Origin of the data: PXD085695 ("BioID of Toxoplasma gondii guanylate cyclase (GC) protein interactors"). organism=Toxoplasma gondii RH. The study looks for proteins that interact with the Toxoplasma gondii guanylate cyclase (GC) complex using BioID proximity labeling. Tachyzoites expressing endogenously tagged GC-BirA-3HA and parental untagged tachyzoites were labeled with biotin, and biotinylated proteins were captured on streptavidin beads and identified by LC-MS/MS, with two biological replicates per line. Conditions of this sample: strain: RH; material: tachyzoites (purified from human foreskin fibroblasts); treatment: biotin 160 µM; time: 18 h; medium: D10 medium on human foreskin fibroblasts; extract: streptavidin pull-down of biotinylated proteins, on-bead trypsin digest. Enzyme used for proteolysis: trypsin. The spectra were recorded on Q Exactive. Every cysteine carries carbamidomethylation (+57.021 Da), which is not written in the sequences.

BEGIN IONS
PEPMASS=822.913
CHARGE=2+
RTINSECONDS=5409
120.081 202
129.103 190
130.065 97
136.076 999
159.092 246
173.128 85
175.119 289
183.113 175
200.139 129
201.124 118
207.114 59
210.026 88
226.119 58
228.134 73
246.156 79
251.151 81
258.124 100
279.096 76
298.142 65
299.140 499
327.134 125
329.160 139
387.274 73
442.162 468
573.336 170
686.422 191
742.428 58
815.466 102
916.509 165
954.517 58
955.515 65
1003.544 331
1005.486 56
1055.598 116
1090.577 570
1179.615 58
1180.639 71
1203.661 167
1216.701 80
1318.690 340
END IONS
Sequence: YYDLSSTEIGELVR
Estimated confidence: 0.99
Modifications: none
Molecular formula: C73H113N17O26
Share of listed intensity explained: 70%
Bonds covered: 10 of 13
Protein: Putative activating signal cointegrator 1 complex subunit 3 family 1 ASCC3L1 (BN1205_063760, A0A125YK31)
Protein positions: 1207-1220
Species: Toxoplasma gondii
Neutral mass: 1643.811 Da
Stretches of unproven order: G10-E11, L12-V13
Annotation:
136.08	immonium Y
173.13	internal LS-CO
175.12	y1
183.11	internal LS-H2O
201.12	internal LS
279.10	internal YD
299.14	a2
327.13	b2
387.27	y3
442.16	b3
573.34	y5
686.42	y6
815.47	y7
916.51	y8
1003.54	y9
1090.58	y10
1203.66	y11
1318.69	y12